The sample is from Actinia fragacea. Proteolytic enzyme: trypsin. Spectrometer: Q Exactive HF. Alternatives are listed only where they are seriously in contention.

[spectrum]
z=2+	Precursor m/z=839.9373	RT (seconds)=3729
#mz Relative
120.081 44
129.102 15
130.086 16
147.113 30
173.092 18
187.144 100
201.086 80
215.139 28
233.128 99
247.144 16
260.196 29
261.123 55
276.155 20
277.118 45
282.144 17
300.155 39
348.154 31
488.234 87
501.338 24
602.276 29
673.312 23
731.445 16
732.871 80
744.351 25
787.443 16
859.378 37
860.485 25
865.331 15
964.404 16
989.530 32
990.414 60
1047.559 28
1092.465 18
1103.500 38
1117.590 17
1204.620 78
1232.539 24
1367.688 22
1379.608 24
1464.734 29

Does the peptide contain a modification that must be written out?
None to report.

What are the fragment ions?
y1 147.113; y2 260.196; y4 501.338; y6 731.445; y7 860.485; y8 989.530; y9 1117.590; y10 1204.620; y11 1367.688; y12 1464.734; y12++ 732.871; b2 215.139; y1-H2O 129.102; y1-NH3 130.086; b6-NH3 673.312; a2 187.144; internal PYS 348.154

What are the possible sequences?
TLPYSQEEMVQIIK
Match probability: 99%

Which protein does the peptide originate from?
RuvB-like helicase (LOC116289581, A0A6P8HIC3, Actinia tenebrosa), residues 362 to 375.

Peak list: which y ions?
y1, y2, y4, y6, y7, y8, y9, y10, y11 and y12.

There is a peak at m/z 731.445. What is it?
m/z 731.445 corresponds to y6, i.e. the last 6 residues (MVQIIK), charge 1+.

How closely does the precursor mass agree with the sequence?
m/z (calc) = 839.9397; error = -2.8 ppm.